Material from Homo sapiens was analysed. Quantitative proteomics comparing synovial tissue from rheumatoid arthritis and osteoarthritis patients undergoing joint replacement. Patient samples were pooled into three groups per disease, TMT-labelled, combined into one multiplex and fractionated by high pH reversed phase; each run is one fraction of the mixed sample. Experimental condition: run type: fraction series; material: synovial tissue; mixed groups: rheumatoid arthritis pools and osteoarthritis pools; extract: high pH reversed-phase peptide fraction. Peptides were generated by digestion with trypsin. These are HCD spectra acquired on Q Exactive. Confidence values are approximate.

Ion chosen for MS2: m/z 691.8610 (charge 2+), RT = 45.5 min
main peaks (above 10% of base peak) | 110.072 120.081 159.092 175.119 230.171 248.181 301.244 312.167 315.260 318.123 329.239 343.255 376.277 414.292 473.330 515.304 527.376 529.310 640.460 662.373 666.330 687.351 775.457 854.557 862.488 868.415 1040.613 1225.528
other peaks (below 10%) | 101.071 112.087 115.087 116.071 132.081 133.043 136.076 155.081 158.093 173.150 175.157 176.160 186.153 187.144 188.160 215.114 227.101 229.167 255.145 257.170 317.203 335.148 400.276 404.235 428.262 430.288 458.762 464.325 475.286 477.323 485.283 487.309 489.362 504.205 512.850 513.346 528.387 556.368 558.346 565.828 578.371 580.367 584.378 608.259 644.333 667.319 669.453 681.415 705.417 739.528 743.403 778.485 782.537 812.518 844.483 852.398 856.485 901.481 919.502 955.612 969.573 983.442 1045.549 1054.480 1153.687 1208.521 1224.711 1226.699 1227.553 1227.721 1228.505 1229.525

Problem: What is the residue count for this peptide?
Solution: It contains 9 residues.

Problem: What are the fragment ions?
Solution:
ion	m/z
y1+	175.119
y2+	335.148
y4+	608.259
y6+	868.415
y7+	983.442
y8+	1054.480
b1+	329.239
b2+	400.276
b3+	515.304
b4+	662.373
b5+	775.457
b6+	862.488
y1-NH3+	158.093
y2-NH3+	318.123
y3-NH3+	504.205
b6-H2O+	844.483
a1+	301.244
a3+	487.309
immonium R-NH3	112.087
immonium F	120.081
immonium C(cam)	133.043
immonium W	159.092
tag ion	230.171

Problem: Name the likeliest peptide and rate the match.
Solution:
1) (+229.16)-VADFLSWC(+57.02)R	99%
Further peaks fit a co-eluting peptide: (+229.16)-LALLVDTVGPR, 2+, precursor 691.93. Ions: b2+ 414.292, y4+ 428.262, b3+ 527.376, y5+ 529.310, b4+ 640.460, y6+ 644.333, b5+ 739.528, y7+ 743.403, b6+ 854.557, y8+ 856.485, y9+ 969.573, y10+ 1040.613